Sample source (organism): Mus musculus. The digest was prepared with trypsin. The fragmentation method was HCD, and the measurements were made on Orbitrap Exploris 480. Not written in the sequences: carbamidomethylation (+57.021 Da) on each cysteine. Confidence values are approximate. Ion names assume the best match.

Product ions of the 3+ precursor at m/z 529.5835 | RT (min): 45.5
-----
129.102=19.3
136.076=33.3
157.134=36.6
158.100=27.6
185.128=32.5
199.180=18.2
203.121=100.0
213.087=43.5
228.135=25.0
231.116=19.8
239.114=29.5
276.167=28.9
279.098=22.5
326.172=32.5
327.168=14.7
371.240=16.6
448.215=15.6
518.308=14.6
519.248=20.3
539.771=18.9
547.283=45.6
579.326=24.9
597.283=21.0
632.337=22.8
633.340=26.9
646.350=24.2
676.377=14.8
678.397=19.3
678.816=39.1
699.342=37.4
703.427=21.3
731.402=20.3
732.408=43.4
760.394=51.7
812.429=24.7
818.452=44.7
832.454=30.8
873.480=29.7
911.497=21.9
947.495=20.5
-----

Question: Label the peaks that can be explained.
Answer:
  136.08 imm(Y)
  203.12 a2
  231.12 b2
  371.24 y3
  518.31 y4
  539.77 y9++
  597.28 y10++
  678.82 y11++
  703.43 y6
  818.45 y7
  947.50 y8

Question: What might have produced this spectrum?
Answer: MVYDMEN(+0.98)GKFPVR [firm, 99%]

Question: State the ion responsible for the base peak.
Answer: The m/z 203.121 peak is a2, meaning the first 2 residues (MV), charge 1+, minus CO.

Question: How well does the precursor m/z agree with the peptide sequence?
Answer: The theoretical m/z is 529.5829, which gives an error of +1.1 ppm.

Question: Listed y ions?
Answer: y3, y4, y6, y7, y8, y9, y10 and y11.